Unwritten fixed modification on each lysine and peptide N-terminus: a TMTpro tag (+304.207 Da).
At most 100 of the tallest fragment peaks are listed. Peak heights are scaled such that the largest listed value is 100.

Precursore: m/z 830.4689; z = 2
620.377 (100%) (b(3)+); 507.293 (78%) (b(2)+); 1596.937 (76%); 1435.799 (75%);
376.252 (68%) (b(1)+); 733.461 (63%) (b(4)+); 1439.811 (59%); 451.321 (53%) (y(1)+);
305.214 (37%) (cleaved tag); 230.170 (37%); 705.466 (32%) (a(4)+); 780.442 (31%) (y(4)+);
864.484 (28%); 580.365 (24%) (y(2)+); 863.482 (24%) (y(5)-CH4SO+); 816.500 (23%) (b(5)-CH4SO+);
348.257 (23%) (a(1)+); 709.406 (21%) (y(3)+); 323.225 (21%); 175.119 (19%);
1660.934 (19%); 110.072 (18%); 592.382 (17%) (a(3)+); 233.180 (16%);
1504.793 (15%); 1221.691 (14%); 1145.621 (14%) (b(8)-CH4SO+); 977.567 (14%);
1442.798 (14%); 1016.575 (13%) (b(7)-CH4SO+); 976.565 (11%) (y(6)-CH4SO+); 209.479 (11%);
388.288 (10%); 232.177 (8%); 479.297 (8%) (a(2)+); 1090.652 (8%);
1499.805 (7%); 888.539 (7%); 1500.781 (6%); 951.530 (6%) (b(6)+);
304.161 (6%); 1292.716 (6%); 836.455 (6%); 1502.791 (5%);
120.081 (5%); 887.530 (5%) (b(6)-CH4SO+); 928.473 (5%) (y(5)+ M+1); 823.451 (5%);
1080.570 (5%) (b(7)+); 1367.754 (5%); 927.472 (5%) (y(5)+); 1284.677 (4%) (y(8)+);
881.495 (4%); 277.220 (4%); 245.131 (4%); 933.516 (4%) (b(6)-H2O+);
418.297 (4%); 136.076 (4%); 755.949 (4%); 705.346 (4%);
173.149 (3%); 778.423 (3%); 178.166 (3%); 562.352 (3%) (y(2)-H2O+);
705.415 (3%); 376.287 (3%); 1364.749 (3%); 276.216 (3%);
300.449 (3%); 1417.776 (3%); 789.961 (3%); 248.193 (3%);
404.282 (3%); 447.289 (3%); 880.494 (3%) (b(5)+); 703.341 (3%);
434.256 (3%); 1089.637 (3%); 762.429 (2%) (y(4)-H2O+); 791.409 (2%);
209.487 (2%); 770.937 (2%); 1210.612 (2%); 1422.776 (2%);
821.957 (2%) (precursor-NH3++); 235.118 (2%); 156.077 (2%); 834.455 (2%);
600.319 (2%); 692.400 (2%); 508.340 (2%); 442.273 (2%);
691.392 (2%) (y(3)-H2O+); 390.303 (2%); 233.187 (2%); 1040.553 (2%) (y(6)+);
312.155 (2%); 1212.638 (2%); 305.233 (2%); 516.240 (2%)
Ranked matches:
1) AMLIM(+15.99)AEEK (prob. 99%)
Elemental formula: C60[13C]14H128N12[15N]4O21S2
Theoretical neutral mass: 1658.9232 Da
Error: +0.0 ppm
Matched intensity: 52%
Cleavages seen: 8 of 8
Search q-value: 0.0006
From protein: Trifunctional enzyme subunit beta, mitochondrial (HADHB, P55084)
Position in protein: 317-325
Protein's organism: Homo sapiens
Stretches of unproven order: none

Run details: The sample originates from Homo sapiens. The protease here was trypsin. Recorded on Q Exactive HF-X. Where isotope peaks gave a fragment's charge, it was converted to its singly charged m/z.